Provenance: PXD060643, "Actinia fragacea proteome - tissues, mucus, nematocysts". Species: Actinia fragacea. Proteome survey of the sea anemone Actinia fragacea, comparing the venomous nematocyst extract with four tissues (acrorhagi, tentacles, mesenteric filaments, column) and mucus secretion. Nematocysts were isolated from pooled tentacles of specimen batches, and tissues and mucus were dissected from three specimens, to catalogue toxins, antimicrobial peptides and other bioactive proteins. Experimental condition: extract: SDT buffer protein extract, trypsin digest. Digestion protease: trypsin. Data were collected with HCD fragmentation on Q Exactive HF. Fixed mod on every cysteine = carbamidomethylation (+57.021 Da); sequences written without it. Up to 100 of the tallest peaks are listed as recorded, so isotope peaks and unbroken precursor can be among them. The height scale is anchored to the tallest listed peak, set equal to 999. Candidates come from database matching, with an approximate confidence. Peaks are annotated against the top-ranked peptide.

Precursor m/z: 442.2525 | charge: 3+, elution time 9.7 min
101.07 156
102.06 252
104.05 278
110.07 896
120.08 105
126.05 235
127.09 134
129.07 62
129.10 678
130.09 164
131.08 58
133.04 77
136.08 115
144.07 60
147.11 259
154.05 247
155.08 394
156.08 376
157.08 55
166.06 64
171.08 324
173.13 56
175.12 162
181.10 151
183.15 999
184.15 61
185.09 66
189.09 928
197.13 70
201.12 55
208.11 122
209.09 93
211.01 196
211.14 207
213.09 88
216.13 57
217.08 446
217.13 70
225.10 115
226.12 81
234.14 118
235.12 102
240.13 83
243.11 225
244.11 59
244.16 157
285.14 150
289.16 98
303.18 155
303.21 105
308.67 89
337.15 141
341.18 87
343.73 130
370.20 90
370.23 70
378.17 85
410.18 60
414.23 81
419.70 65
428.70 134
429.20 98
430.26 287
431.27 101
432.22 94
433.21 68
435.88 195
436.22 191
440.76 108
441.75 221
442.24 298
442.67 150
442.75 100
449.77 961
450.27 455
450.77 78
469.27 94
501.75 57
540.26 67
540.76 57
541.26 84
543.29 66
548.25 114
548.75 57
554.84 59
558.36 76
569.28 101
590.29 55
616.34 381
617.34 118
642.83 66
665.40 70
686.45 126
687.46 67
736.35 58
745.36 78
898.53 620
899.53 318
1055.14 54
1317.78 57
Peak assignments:
y1 +K 147.11
y2 +S 234.14
y4 +PV 430.26
y5 +K 558.36
y6 +K 686.45
y6(2+) 343.73
y8 +PD 898.53
y8(2+) 449.77
y10(2+) +PI 554.84
y10(3+) 370.23
b2 +SE 217.08
y1-18 129.10
y1-17 130.09
y2-18 216.13
a2 189.09
int. PDK 341.18
int. PDKK 469.27
E immonium 102.06
y4 isotope 431.27
y8(2+) isotope 450.27
y8(2+) 2nd isotope 450.77
y6 isotope 687.46
y8 isotope 899.53
Peptide candidates: {"SEPIPDKKPVSK": "99%"}
Calculated mass: 1323.7398 Da
Error: -3.1 ppm
Intensity explained: 37%
Bonds covered: 7 of 11
From protein: Trichohyalin-like isoform X1 (LOC116302387, A0A6P8IMB6)
Order not fixed by the main ion series: S1-E2, P3-I4, P5-D6, P9-V10